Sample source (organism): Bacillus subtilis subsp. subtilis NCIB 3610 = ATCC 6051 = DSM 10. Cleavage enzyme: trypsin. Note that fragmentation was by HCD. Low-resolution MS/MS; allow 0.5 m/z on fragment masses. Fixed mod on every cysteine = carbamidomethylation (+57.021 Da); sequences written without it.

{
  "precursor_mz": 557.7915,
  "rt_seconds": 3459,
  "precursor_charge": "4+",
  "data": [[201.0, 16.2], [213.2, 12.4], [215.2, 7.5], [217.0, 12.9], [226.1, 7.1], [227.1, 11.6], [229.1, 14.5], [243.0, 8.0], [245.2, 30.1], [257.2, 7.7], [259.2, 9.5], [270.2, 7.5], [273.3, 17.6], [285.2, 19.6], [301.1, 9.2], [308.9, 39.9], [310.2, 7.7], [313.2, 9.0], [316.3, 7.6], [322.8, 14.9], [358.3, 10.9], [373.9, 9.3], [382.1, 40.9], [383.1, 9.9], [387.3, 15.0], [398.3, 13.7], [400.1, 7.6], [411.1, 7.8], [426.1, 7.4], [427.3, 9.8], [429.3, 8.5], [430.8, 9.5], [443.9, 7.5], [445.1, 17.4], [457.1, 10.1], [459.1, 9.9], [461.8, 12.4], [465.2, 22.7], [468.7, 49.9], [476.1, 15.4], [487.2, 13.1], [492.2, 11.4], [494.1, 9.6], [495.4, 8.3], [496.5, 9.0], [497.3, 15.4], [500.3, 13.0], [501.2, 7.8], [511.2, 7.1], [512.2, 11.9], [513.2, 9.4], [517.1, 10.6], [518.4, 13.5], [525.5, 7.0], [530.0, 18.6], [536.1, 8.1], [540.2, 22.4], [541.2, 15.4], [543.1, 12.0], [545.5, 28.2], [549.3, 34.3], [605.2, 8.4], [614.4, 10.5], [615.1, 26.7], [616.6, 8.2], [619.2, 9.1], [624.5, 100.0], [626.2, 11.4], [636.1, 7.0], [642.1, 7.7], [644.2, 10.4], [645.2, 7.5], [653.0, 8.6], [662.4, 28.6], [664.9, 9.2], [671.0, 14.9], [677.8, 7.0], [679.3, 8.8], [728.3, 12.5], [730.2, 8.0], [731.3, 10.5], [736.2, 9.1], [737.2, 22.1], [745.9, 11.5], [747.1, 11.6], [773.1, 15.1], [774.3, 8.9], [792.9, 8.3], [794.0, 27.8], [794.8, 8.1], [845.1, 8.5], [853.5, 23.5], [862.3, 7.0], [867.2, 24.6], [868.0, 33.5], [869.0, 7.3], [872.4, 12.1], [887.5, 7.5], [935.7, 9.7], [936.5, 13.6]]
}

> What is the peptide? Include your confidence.
PFHYVEVNKDEDLFHLLI
Chance of being right: 99%

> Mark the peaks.
358.3 -> y3; 495.4 -> y4; 792.9 -> y13++; 382.1 -> b3; 273.3 -> b4++; 644.2 -> b5; 322.8 -> b5++; 387.3 -> b6++; 872.4 -> b7; 794.0 -> b13++; 217.0 -> a2; 227.1 -> b2-H2O or y2-H2O; 245.2 -> y2 or b2; 624.5 -> b15+++ or y5-H2O; 728.3 -> y12++ or b12-H2O++; 383.1 -> b3 isotope